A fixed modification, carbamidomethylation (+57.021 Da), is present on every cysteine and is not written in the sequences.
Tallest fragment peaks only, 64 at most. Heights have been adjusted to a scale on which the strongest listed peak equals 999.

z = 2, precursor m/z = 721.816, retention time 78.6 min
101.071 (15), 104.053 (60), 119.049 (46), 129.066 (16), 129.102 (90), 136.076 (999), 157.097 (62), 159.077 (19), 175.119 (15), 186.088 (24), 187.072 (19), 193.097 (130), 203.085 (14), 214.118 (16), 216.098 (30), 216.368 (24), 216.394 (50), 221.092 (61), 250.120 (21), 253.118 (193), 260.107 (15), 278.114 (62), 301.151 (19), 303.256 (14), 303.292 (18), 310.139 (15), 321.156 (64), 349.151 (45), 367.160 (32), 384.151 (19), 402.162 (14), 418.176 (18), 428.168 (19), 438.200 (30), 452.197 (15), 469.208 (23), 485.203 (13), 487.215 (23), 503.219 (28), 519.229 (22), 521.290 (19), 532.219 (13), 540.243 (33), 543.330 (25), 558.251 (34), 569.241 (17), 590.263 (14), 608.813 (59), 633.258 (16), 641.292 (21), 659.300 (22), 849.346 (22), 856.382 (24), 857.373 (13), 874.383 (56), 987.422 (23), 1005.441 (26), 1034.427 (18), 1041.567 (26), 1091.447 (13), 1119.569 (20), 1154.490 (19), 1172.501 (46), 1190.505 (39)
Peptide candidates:
#1 GVGSN[Deamidated]AATSQMAGGYA	good, 95%
Formula: C58H91N17O24S
Protein: Plasmolipin (PLLP, Q9Y342)
Protein positions: 167-182
Stretches of unproven order: G1-V2, N5-A6, S9-Q10, Y15-A16
Matched peaks: {"253.118": "y2", "310.139": "y3", "367.160": "y4", "438.200": "y5", "569.241": "y6", "157.097": "b2", "214.118": "b3", "301.151": "b4", "487.215": "b6", "558.251": "b7", "659.300": "b8", "874.383": "b10", "1005.441": "b11", "1190.505": "b14", "349.151": "y4-18", "469.208": "b6-18", "540.243": "b7-18", "641.292": "b8-18", "856.382": "b10-18", "857.373": "b10-17", "987.422": "b11-18", "1172.501": "b14-18", "129.102": "a2", "129.066": "internal AG", "159.077": "internal N[Deamidated]A-28", "186.088": "internal AGG", "187.072": "internal N[Deamidated]A", "193.097": "internal GY-28", "203.085": "internal MA", "216.098": "internal SQ", "221.092": "internal GY", "260.107": "internal QM", "278.114": "internal GGY", "418.176": "internal SQMA", "101.071": "immonium Q", "104.053": "immonium M", "136.076": "immonium Y"}

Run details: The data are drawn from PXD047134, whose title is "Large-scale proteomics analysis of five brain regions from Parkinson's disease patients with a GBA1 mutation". Sample species: Homo sapiens. The sample: material: brain tissue; clinical group: control. Digestion was done with trypsin. Peptides were fragmented with HCD and the spectra were recorded on Q Exactive HF.